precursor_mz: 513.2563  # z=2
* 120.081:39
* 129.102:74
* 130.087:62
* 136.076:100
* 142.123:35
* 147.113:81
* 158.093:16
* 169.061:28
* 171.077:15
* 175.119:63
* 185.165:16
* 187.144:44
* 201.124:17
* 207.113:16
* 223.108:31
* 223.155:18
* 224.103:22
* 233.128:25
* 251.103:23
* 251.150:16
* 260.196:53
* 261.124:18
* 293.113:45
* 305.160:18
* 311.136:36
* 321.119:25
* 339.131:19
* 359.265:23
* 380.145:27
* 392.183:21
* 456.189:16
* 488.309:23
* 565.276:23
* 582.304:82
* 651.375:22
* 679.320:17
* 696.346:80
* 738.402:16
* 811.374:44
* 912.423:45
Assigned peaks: 120.081 = immonium F; 136.076 = immonium Y; 158.093 = y1-NH3; 175.119 = y1; 187.144 = a2; 233.128 = PY-CO internal; 261.124 = PY internal; 305.160 = y2-NH3; 565.276 = y4-NH3; 582.304 = y4; 679.320 = y5-NH3; 696.346 = y5; 811.374 = y6; 912.423 = y7
Sequences that fit:
- ITDNPYFR, probability 99%
Molecular formula: C47H68N12O14 | Monoisotopic mass: 1024.4978 Da | Precursor mass error: +0.2 ppm | Bond coverage: 5 of 7 | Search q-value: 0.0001 | Protein: Succinate-semialdehyde dehydrogenase (gabD, B4F284) | Species: Proteus mirabilis | Measured neutral mass: 1024.498 Da | Order not shown by the fragments: P5-F7

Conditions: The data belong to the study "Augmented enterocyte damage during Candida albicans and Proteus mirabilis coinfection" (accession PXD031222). Species in the dataset: Candida albicans and Proteus mirabilis HI4320. Sample details: strain: HI4320; medium: KBM cell culture medium; treatment: none (unconditioned medium); time: 5 h. The proteins were cleaved with trypsin. MS/MS acquired on Q Exactive HF.